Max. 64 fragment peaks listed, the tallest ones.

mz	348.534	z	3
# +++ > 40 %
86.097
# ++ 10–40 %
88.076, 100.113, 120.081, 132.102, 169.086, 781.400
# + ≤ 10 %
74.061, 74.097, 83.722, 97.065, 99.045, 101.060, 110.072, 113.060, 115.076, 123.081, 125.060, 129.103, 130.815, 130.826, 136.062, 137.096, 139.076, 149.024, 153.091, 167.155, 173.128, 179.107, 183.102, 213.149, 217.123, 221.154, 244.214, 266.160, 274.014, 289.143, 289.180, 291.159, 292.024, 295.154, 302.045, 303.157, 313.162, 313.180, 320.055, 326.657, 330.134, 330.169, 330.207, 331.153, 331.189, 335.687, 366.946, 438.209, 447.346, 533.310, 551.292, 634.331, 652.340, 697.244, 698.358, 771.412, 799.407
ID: KHGDIFTIL, 0.99
PTMs: none | Matched intensity: 43% | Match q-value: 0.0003 | From protein: Prostacyclin synthase (PTGIS, Q16647) | Protein positions: 60-68 | Observed mass: 1042.580 Da
Fragment matches: immonium T 74.061, immonium L/I 86.097, immonium H 110.072, immonium F 120.081, y1 132.102, b3-H2O(2+) 153.091, b2 266.160, b4 438.209, b5 551.292, b6 698.358, a7 771.412, b7-H2O 781.400, b7 799.407

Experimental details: Source species: Homo sapiens. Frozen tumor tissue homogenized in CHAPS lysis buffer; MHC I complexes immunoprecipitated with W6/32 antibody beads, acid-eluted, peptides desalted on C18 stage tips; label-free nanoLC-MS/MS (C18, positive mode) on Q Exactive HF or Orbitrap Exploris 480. Prep note: protease digestion skipped.